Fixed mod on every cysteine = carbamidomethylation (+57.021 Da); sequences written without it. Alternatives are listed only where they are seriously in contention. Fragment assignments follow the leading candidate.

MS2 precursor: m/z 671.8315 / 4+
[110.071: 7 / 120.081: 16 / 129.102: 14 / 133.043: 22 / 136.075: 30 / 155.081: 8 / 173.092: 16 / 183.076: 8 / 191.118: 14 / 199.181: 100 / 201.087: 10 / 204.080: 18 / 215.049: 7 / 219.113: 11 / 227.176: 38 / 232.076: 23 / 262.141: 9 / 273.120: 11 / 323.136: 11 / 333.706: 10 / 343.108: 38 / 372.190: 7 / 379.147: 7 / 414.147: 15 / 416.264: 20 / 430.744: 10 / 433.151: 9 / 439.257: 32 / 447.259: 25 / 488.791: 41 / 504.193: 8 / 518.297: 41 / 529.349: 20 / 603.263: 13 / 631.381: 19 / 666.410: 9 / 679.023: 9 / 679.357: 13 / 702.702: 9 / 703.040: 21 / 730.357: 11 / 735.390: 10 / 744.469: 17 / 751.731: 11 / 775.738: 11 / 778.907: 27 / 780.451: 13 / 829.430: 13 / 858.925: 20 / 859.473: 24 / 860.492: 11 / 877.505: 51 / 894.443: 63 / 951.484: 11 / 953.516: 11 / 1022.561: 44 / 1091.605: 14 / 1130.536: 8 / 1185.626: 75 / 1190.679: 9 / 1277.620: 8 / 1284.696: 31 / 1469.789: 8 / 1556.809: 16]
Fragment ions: 416.264 is y4, 529.349 is y5, 666.410 is y6, 333.706 is y6²⁺, 780.451 is y7, 877.505 is y8, 439.257 is y8²⁺, 488.791 is y9²⁺, 1091.605 is y10, 1190.679 is y11, 953.516 is y17²⁺, 679.023 is y18³⁺, 702.702 is y19³⁺, 751.731 is y20³⁺, 201.087 is b2, 430.744 is y8-NH3²⁺, 183.076 is b2-H2O, 343.108 is b3-H2O, 414.147 is b4-H2O, 173.092 is a2, 379.147 is CAF internal, 110.071 is imm(H), 120.081 is imm(F), 133.043 is imm(C(cam)), 679.357 is y18³⁺+i, 703.040 is y19³⁺+i
ID: EACAFAESEEEKLVDVPNHLAVAR (0.99)
Modified residues: only the fixed ones
Chemical formula: C115H182N32O40S
Calculated mass: 2683.2912 Da
Precursor error: +2.1 ppm
Share of listed intensity explained: 35%
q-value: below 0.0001
Protein: Uncharacterized protein (TGME49_226660, S8F0Z2)
Neutral mass: 2683.297 Da
Order taken from the database: E1-A2, C3-A4, S8-L13, A21-R24
Another precursor seems to contribute: LIACSGQVYYDLIAGKDK, 3+, precursor 672.02. Ions: 227.176 is b2, 262.141 is y2, 447.259 is y4, 518.297 is y5, 631.381 is y6, 730.357 is b7, 744.469 is y7, 829.430 is b8, 1022.561 is y9, 1185.626 is y10, 1284.696 is y11, 1556.809 is y14

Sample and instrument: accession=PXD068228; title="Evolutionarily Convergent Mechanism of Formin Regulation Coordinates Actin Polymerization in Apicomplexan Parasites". Material from Toxoplasma gondii ME49 was analysed. Experimental condition: strain: ME49; extract: in-gel tryptic digest. Digestion of the proteins employed trypsin. For these measurements the instrument was Orbitrap Eclipse.